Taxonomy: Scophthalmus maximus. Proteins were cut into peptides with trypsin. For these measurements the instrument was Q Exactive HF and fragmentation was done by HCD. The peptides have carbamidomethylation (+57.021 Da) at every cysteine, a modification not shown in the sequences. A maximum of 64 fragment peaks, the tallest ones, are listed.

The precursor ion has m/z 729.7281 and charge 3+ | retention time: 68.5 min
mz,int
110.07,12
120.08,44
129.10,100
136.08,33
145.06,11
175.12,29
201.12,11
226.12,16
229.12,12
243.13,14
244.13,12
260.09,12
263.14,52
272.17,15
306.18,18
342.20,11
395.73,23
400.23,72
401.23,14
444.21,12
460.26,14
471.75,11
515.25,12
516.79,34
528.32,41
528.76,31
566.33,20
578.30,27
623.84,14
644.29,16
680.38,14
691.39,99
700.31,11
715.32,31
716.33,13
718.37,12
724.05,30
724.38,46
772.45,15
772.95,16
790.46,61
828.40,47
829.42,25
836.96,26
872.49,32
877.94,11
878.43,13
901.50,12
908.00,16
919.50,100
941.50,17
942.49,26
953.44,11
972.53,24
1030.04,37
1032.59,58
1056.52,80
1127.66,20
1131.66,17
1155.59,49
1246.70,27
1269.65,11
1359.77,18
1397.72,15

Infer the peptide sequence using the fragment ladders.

Charge 3+ and m/z 729.7281 put the neutral mass of the precursor at 2186.162 Da.

y series, read from the C-terminus, beginning at water plus a proton (19.018):
y1 175.12: +156.10 = R
y3 400.23: +225.11 = tentatively P + Q, order unknown
y4 528.32: +128.09 = K
y5 691.39: +163.07 = Y
y6 790.46: +99.07 = V
y7 919.50: +129.04 = E
y8 1032.59: +113.09 = L/I
y9 1131.66: +99.07 = V
y10 1246.70: +115.04 = D
y11 1359.77: +113.07 = L/I
Between the last y ion and the whole peptide (MH+): 827.40 = a gap, left open

b-ion series, N-terminus onward, starting at 1.007 (a proton):
b2 244.13: +243.12 = tentatively D + K, or R + S, order unknown
b4 444.21: +200.08 = tentatively A + E, order unknown
b5 515.25: +71.04 = A
b6 644.29: +129.04 = E
b7 715.32: +71.03 = A
b9 941.50: +226.18 = a gap consistent with L/I + L/I
b10 1056.52: +115.02 = D
b11 1155.59: +99.07 = V
b13 1397.72: +242.13 = tentatively E + L/I, or K + N, order unknown

b 715.32 plus y 1359.77 differs from the neutral mass plus two protons by 113.09 = L/I

Combined: <gap 243.12><gap 200.08>AEALLDVLEVYK<gap 225.11>R. These steps give only the mass of each gap. Read L as L or I.

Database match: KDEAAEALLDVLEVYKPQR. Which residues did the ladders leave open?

243.12 = KD (calculated 243.122)
200.08 = EA (calculated 200.080)
225.11 = PQ (calculated 225.111)
Total: 2186.158 Da calculated, 2186.162 Da from the precursor.

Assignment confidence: 0.99
Annotation: [(919.50, "y7"), (691.39, "y5"), (1056.52, "b10"), (400.23, "y3"), (790.46, "y6"), (1032.59, "y8"), (263.14, "int VY"), (1155.59, "b11"), (724.38, "parent-17(3+) isotope"), (528.32, "y4"), (1030.04, "y18(2+)"), (516.79, "y8(2+)"), (136.08, "imm Y"), (872.49, "y15(2+)"), (715.32, "b7"), (528.76, "b10(2+)"), (724.05, "parent-17(3+)"), (175.12, "y1"), (578.30, "b11(2+)"), (1246.70, "y10"), (836.96, "y14(2+)"), (972.53, "y17(2+)"), (395.73, "y6(2+)"), (566.33, "y9(2+)"), (1359.77, "y11"), (1131.66, "y9"), (941.50, "b9"), (226.12, "b2-18"), (908.00, "y16(2+)"), (772.95, "y13(2+) isotope"), (644.29, "b6"), (1397.72, "b13"), (772.45, "y13(2+)"), (460.26, "y7(2+)"), (623.84, "y10(2+)"), (243.13, "int LE"), (680.38, "y11(2+)"), (229.12, "int LD"), (444.21, "b4"), (515.25, "b5"), (244.13, "b2"), (901.50, "y7-18"), (201.12, "int LD-28"), (342.20, "int LLD")]